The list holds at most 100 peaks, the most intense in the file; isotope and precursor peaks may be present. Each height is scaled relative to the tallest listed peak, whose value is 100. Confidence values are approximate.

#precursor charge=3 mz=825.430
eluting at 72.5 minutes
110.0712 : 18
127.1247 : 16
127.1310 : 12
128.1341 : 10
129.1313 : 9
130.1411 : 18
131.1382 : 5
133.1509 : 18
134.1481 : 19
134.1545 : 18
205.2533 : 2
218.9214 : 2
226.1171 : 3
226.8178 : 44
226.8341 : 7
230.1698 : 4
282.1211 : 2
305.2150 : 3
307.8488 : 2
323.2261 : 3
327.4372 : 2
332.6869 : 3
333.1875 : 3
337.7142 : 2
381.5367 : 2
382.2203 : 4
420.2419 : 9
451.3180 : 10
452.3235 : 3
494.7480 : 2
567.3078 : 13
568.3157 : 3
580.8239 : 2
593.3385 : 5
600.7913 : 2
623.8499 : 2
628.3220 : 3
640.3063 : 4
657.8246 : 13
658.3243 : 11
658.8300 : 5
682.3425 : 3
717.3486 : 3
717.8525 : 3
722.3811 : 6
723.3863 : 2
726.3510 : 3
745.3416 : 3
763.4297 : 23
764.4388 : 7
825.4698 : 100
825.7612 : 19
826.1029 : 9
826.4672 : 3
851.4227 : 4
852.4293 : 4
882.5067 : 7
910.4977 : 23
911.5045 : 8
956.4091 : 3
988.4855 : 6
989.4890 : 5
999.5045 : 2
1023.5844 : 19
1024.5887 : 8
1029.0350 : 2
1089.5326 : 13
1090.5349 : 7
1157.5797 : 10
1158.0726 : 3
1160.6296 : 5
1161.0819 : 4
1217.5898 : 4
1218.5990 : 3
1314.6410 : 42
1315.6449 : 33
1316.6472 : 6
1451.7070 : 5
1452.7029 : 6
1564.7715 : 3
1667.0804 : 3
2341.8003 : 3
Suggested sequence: [+304.2071]-DFPVFLHPQTHEEYALAR
Est. probability: 0.99
Other candidates: nothing close
Modified residues: a TMTpro tag on the N-terminus
Cleavages seen: 12 of 17
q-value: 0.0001
Order taken from the database: P3-V4, Y14-R18
Marked peaks:
110.0712  immonium H
127.1247  tag reporter
127.1310  tag reporter
128.1341  tag reporter
129.1313  tag reporter
130.1411  tag reporter
131.1382  tag reporter
133.1509  tag reporter
134.1481  tag reporter
134.1545  tag reporter
226.1171  int. PQ
305.2150  cleaved tag
420.2419  b1+
494.7480  y8++
567.3078  b2+
568.3157  b2+ iso1
580.8239  b7++
593.3385  y5+
600.7913  y10-NH3++
657.8246  y11++
658.3243  y11++ iso1
658.8300  y11++ iso2
717.3486  y12-H2O++
717.8525  y12-H2O++ iso1
722.3811  y6+
723.3863  y6+ iso1
726.3510  y12++
763.4297  b4+
764.4388  b4+ iso1
851.4227  y7+
852.4293  y7+ iso1
882.5067  a5+
910.4977  b5+
911.5045  b5+ iso1
988.4855  y8+
989.4890  y8+ iso1
1023.5844  b6+
1024.5887  b6+ iso1
1089.5326  y9+
1090.5349  y9+ iso1
1160.6296  b7+
1217.5898  y10+
1218.5990  y10+ iso1
1314.6410  y11+
1315.6449  y11+ iso1
1316.6472  y11+ iso2
1451.7070  y12+
1452.7029  y12+ iso1
1564.7715  y13+

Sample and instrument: Peptides were produced with trypsin as the protease. For these measurements the instrument was Orbitrap Fusion Lumos.